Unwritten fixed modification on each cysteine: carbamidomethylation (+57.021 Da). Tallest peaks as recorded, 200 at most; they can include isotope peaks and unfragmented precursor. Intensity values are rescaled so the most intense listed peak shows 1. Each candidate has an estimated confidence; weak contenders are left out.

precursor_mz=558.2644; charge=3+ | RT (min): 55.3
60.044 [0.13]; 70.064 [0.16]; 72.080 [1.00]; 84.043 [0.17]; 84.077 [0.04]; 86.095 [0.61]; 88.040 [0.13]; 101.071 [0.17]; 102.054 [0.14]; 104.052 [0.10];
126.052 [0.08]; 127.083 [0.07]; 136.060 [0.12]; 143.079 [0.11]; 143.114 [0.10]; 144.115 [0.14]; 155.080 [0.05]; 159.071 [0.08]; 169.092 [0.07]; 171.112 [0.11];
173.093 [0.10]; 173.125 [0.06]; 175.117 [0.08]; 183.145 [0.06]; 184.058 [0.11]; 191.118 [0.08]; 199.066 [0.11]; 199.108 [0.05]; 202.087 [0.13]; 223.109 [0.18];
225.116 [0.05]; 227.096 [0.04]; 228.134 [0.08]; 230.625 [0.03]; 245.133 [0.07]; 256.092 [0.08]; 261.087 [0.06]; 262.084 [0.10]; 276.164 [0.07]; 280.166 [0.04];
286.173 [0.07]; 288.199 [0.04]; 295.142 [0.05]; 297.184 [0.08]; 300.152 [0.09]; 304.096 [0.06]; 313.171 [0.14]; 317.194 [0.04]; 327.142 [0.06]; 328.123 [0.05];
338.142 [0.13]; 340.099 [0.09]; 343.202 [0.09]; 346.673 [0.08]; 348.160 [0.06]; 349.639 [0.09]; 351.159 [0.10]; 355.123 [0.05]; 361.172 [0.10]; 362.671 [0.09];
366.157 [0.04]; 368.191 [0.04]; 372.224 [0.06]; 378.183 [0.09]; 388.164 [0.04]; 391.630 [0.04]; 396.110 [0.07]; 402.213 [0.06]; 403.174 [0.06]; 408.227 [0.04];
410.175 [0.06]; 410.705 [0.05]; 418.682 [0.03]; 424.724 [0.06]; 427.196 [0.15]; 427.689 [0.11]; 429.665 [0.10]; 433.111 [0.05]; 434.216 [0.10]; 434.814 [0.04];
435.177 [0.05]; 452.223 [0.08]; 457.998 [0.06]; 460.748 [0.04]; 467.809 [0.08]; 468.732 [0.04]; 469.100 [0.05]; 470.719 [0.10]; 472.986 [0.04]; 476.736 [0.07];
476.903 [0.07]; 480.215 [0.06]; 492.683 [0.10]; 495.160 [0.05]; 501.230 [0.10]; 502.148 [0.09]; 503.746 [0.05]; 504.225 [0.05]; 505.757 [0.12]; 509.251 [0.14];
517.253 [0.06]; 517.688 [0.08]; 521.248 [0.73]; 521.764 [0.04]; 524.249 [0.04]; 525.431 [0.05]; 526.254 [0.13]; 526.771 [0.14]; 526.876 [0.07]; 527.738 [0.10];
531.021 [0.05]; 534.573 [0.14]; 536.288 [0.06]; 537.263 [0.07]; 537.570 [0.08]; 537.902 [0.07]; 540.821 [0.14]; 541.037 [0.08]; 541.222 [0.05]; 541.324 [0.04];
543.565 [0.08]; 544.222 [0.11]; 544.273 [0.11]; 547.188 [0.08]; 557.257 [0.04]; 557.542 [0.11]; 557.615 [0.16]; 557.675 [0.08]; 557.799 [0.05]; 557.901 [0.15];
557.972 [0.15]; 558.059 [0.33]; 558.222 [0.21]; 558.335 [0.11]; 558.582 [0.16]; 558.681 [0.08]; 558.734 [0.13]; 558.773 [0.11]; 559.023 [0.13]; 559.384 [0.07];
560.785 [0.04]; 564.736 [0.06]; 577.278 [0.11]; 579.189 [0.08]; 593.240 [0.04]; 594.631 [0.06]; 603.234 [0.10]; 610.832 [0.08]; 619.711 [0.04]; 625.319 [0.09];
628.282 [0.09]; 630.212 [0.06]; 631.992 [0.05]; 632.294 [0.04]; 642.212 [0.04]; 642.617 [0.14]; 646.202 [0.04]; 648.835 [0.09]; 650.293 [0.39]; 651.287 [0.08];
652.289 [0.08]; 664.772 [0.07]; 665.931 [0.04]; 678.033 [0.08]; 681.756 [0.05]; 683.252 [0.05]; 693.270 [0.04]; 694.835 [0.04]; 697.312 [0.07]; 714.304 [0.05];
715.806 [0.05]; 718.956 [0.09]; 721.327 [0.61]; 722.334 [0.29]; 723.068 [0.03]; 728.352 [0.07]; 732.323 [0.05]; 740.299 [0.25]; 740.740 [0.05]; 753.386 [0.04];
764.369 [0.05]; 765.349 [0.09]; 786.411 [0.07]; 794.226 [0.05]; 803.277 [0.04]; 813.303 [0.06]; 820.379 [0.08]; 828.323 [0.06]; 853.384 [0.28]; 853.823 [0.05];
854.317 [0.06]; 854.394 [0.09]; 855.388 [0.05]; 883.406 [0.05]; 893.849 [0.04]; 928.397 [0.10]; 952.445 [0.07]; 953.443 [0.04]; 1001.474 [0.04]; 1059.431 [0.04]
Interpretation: EAHAAMELVAESGAMR (prob. 0.98)
Modifications: none
Chemical formula: C68H113N21O24S2
Calculated mass: 1671.7709 Da
Precursor mass error: +0.3 ppm
Intensity explained: 32%
Backbone bonds with an ion: 9 of 15
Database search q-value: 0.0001
Protein match: Arginase (speB, I3R530)
Protein positions: 250-265
Protein's organism: Haloferax mediterranei
Order not shown by the fragments: E1-H3, M6-E7, G13-M15
Peak assignments: [(60.044, "S immonium"), (72.080, "V immonium"), (84.043, "E-H2O immonium"), (86.095, "L/I immonium"), (102.054, "a1+"), (104.052, "M immonium"), (173.093, "a2+"), (175.117, "y1+"), (300.152, "VAE internal"), (338.142, "b3+"), (361.172, "y7++"), (410.705, "y8++"), (427.196, "b8++"), (434.216, "y4+"), (452.223, "a5+"), (476.736, "b9++"), (480.215, "b5+"), (504.225, "y5-NH3+"), (521.248, "y5+"), (593.240, "b6-H2O+"), (650.293, "y6+"), (721.327, "y7+"), (722.334, "y7+ iso1"), (728.352, "y14-NH3++"), (740.299, "b7+"), (820.379, "y8+"), (853.384, "b8+"), (854.394, "b8+ iso1"), (952.445, "b9+"), (953.443, "b9+ iso1")]

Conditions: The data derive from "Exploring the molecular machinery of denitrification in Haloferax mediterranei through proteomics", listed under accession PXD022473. Organism of origin: Haloferax mediterranei ATCC 33500. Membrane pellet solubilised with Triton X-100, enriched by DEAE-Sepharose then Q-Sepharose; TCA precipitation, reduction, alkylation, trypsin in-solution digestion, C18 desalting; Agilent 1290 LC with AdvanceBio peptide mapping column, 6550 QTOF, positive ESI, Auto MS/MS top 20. Conditions of this sample: strain: R-4 (ATCC 33500); material: membrane fraction (detergent micelles); genotype: wild type; treatment: anaerobic with 50 mM nitrate (denitrifying); time: 6 days anaerobic incubation; medium: 20% salt water with 0.5% yeast extract; extract: Triton X-100 solubilised membrane proteins; method: reversed-phase peptide LC, positive ESI QTOF, Auto MS/MS. The proteins had been digested by trypsin. Fragmentation used: CID.